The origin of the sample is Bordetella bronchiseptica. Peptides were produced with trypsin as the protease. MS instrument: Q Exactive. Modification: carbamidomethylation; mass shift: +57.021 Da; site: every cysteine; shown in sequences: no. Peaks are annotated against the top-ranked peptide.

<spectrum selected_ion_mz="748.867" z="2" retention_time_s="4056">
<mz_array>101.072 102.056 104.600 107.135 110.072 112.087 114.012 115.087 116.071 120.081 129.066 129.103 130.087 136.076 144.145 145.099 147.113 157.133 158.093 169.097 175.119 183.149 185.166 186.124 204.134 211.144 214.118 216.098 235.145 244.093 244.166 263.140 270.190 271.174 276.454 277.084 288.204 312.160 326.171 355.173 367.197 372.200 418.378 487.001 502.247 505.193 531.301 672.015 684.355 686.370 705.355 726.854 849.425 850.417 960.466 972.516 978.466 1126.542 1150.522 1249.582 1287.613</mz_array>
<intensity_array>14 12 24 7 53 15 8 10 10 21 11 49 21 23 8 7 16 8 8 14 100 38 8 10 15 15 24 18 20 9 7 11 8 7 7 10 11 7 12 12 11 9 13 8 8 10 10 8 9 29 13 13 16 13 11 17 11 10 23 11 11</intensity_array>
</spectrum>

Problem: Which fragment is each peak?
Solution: immonium Q at 101.072, immonium E at 102.056, immonium R-NH3 at 112.087, immonium F at 120.081, y1-NH3 at 158.093, y1 at 175.119, b2 at 216.098, y2-NH3 at 271.174, y2 at 288.204, b3-NH3 at 355.173, b3 at 372.200, b4-NH3 at 502.247, y7 at 849.425, y8-H2O at 960.466, y8 at 978.466

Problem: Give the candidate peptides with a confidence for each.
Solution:
  TNRFETTCAQLR - 99%

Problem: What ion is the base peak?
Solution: Peak m/z 175.119 -> y1: the last residue (R), charge 1+.